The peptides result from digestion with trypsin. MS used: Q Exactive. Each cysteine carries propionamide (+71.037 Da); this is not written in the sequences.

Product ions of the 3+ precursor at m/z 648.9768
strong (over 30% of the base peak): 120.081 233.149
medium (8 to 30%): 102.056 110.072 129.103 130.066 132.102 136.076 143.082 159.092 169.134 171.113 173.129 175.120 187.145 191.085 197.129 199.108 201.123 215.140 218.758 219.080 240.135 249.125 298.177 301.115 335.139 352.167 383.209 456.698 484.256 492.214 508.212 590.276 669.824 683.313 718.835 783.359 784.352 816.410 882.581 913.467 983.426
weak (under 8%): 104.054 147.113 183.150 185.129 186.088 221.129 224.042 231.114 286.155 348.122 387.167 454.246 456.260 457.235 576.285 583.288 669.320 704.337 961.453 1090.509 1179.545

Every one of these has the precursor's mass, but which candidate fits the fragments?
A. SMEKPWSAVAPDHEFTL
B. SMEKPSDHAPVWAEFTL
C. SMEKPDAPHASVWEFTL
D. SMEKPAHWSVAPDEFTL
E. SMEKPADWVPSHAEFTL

B fits best.

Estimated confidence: secure
Fragment ions:
- imm. E, 102.056
- imm. M, 104.054
- imm. H, 110.072
- imm. F, 120.081
- y1+, 132.102
- imm. W, 159.092
- internal PV-CO, 169.134
- a2+, 191.085
- internal PV, 197.129
- y2-H2O+, 215.140
- b2+, 219.080
- internal FT-CO, 221.129
- internal FT-H2O, 231.114
- y2+, 233.149
- internal FT, 249.125
- internal VW, 286.155
- b3+, 348.122
- internal PVW, 383.209
- internal WAE, 387.167
- internal APVW, 454.246
- b8++, 456.698
- b9++, 492.214
- internal PSDHA, 508.212
- y15+++, 576.285
- internal PVWAE, 583.288
- b11++, 590.276
- b12++, 683.313
- b13++, 718.835
- b14++, 783.359
- b9+, 983.426
- b11+, 1179.545